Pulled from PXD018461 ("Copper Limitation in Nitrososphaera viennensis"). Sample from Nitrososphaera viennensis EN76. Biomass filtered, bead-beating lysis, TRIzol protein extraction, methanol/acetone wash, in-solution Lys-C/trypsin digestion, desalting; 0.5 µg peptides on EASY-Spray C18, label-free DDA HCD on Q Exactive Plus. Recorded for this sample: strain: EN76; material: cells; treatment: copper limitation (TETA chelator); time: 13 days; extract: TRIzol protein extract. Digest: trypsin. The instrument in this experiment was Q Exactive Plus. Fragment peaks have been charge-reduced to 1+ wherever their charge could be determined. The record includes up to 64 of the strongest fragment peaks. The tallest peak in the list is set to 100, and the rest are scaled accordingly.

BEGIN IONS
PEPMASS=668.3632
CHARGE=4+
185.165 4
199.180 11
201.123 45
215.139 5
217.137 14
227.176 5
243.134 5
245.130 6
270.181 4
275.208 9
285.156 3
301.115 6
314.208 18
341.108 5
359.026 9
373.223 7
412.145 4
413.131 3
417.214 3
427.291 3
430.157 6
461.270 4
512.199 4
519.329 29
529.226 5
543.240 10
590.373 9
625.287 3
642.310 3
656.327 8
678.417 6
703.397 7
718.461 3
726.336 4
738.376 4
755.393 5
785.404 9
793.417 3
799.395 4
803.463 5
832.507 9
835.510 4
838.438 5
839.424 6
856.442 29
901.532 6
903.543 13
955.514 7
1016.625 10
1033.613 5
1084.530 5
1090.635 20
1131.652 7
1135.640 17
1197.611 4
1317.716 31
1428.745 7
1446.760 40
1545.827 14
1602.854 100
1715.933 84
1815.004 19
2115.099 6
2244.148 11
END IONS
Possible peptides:
#1 SLIIEDNAVIGVEGEDLANKAPFKK	99%
Mods: none; Molecular formula: C119H196N30O39; Share of listed intensity explained: 75%; Bonds covered: 18 of 24; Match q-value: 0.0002; From protein: Putative digeranylgeranylglycerophospholipid reductase (NVIE_012510, A0A060HFV5); Species: Nitrososphaera viennensis; Measured neutral mass: 2669.424 Da; Residues whose order the peaks leave open: S1-L2, D6-N7, G14-E15, K20-A21, P22-F23
Explained peaks:
m/z 199.180: internal-LI-CO
m/z 201.123: b2
m/z 215.139: internal-IE-CO
m/z 227.176: internal-LI
m/z 243.134: internal-IE
m/z 245.130: internal-PF
m/z 270.181: internal-VIG
m/z 275.208: y2
m/z 285.156: internal-NAV
m/z 301.115: internal-DNA
m/z 314.208: b3
m/z 373.223: internal-PFK
m/z 427.291: b4
m/z 430.157: internal-EDNA
m/z 519.329: y4
m/z 718.461: y6
m/z 785.404: b7
m/z 793.417: y15-NH3^2
m/z 832.507: y7
m/z 838.438: b8-H2O
m/z 856.442: b8
m/z 903.543: y8
m/z 955.514: b9
m/z 1016.625: y9
m/z 1131.652: y10
m/z 1317.716: y12
m/z 1428.745: y13-H2O
m/z 1446.760: y13
m/z 1545.827: y14
m/z 1602.854: y15
m/z 1715.933: y16
m/z 1815.004: y17
m/z 2115.099: y20
m/z 2244.148: y21